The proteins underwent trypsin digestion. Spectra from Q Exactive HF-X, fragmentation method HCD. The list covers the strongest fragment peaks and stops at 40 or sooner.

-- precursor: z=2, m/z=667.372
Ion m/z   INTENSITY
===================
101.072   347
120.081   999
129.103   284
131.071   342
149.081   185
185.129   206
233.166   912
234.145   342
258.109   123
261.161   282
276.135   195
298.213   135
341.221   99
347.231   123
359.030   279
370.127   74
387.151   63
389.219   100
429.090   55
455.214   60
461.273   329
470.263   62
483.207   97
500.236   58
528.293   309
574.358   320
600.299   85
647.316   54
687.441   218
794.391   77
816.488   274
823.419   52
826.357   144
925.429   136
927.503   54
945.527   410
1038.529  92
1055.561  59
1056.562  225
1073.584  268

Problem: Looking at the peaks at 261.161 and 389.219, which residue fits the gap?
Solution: gap=128.058; residue=glutamine (Q); residue mass=128.059

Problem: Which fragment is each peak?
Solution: 234.145 y2 | 347.231 y3 | 461.273 y4 | 574.358 y5 | 687.441 y6 | 816.488 y7 | 945.527 y8 | 1073.584 y9 | 261.161 b2 | 389.219 b3 | 129.103 y1-18 | 1056.562 y9-17 | 528.293 y9-18^2+ | 233.166 a2 | 258.109 internal-QE | 276.135 internal-FQ | 341.221 internal-ILN | 387.151 internal-QEE | 470.263 internal-EILN | 500.236 internal-QEEI | 101.072 Q immonium | 120.081 F immonium

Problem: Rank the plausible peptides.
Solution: LFQEEILNISK (99%)